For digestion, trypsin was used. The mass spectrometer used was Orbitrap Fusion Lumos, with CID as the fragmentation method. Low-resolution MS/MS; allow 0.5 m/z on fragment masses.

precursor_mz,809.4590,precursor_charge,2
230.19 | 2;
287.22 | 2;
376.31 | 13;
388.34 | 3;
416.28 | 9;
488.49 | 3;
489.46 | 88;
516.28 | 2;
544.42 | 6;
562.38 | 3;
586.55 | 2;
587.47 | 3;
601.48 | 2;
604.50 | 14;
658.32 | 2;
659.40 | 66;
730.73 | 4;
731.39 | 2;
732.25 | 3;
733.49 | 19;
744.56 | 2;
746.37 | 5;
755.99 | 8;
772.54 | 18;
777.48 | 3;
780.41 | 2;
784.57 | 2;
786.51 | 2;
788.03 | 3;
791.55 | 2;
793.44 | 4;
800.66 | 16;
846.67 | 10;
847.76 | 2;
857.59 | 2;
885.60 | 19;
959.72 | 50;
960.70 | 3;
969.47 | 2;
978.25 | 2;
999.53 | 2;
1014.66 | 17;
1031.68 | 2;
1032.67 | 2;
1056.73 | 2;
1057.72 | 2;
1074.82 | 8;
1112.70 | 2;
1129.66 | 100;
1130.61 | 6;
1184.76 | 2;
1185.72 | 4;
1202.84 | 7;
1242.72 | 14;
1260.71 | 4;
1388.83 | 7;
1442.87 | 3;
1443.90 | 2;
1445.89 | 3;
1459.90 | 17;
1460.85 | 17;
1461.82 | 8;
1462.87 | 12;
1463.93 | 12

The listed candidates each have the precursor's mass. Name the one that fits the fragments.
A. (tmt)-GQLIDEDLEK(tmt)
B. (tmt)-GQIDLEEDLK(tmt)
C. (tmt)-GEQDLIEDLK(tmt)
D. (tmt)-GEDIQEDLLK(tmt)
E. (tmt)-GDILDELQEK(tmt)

The answer is C, (tmt)-GEQDLIEDLK(tmt).

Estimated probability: 0.99
Ions assigned:
y1 376.31
a2 388.34
b2 416.28
y2 489.46
b3 544.42
y3-NH3 587.47
y3 604.50
b4 659.40
y4 733.49
b5 772.54
p-H2O++ 800.66
y5 846.67
y5 iso1 847.76
a6 857.59
b6 885.60
y6 959.72
y6 iso1 960.70
b7 1014.66
y7-H2O 1056.73
y7 1074.82
b8 1129.66
b8 iso1 1130.61
y8-H2O 1184.76
y8-NH3 1185.72
y8 1202.84
b9 1242.72